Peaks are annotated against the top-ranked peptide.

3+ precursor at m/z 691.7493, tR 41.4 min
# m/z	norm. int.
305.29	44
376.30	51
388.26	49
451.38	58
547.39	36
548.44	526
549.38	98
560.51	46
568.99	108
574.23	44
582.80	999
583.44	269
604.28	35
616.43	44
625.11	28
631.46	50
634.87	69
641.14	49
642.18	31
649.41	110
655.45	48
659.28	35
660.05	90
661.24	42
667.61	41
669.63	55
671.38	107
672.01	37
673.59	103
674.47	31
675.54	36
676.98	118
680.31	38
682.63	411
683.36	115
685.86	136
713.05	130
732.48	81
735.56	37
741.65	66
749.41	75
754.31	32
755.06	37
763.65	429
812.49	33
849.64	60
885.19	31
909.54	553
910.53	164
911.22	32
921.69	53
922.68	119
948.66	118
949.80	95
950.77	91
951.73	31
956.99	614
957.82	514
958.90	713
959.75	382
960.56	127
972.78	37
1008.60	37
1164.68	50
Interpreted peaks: {"y1+": 451.38, "y2+": 548.44, "y3+": 649.41, "y4+": 812.49, "y5+": 909.54, "y6++": 671.38, "y7++": 735.56, "y9++": 849.64, "b1+": 376.30, "b3+": 604.28, "b4+": 732.48, "b5+": 1164.68, "b5++": 582.80, "b7++": 713.05, "b8++": 763.65, "p-H2O+++": 685.86, "y2+ isotope": 549.38, "y5+ isotope": 910.53}
Suggested sequence: [TMTpro]-ANNQK[TMTpro]PYTPK[TMTpro], probability 0.99
Modified residues: a TMTpro tag on the N-terminus, a TMTpro tag on K5 and a TMTpro tag on K10
Error: +2.9 ppm
Share of listed intensity explained: 41%
Bonds covered: 8 of 9
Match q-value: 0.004
Source protein: Spectrin beta chain (beta-Spec, Q00963)
Protein's organism: Drosophila melanogaster
Neutral mass: 2072.226 Da

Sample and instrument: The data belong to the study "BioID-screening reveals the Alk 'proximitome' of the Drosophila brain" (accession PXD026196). In terms of species, the sample is from Drosophila melanogaster. Sample details: material: larval brain; extract: streptavidin pull-down of biotinylated proteins. Protease: trypsin. Spectra from Orbitrap Fusion Lumos, fragmentation method CID. Expect fragment mass errors of up to 0.5 m/z.